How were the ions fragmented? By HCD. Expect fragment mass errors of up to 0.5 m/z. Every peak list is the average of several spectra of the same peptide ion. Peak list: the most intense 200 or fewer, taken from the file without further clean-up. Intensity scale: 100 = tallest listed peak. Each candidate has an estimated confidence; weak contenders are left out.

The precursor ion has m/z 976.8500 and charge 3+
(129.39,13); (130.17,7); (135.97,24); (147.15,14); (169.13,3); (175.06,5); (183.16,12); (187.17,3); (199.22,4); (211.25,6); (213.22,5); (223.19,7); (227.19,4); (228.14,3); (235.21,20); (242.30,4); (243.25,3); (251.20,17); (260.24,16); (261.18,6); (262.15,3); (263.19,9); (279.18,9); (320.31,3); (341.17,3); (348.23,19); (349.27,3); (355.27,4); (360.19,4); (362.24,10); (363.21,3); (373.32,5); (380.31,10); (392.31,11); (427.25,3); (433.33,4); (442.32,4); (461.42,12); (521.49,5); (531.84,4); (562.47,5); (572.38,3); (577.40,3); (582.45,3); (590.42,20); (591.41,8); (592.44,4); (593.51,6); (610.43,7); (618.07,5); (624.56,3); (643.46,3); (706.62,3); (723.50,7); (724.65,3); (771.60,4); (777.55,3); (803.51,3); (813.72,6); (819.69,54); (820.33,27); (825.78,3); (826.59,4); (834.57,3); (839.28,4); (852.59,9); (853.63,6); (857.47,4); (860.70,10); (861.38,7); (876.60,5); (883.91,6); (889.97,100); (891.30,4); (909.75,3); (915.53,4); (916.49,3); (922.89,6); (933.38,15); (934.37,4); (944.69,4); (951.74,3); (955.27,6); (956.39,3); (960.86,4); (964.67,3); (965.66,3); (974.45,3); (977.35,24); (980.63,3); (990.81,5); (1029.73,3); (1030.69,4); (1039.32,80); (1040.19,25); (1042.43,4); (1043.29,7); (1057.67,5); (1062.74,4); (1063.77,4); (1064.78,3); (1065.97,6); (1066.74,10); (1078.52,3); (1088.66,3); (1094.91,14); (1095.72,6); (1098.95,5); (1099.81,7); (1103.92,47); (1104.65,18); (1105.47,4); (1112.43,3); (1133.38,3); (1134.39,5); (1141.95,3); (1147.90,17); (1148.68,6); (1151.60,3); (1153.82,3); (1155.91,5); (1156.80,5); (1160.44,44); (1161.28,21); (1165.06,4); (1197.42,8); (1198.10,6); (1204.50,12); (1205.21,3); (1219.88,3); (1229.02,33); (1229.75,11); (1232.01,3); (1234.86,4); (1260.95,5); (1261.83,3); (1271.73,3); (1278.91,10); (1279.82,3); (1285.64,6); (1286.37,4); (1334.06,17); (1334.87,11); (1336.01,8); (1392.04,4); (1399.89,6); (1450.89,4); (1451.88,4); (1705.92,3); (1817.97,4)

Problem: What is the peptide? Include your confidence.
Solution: YVPIHLEPDLTSLSEGDREALGYILK
Certainty: 99%
Alternatives: none

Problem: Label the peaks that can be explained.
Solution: 147.15 [y1], 260.24 [y2], 373.32 [y3], 593.51 [y5], 777.55 [y7], 1062.74 [y9], 1450.89 [y13], 933.38 [y17++], 1039.32 [y19++], 1103.92 [y20++], 1160.44 [y21++], 1229.02 [y22++], 819.69 [y22+++], 1334.06 [y24++], 263.19 [b2], 360.19 [b3], 610.43 [b5], 723.50 [b6], 362.24 [b6++], 852.59 [b7], 1197.42 [b22++], 235.21 [a2], 1094.91 [y20-H2O++ or y20-NH3++], 1278.91 [b23++ or b11], 135.97 [imm Y], 724.65 [b6 iso1], 1451.88 [y13 iso1]

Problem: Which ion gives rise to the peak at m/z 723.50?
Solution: It is b6 at m/z 723.50: the first 6 residues (YVPIHL), charge 1+.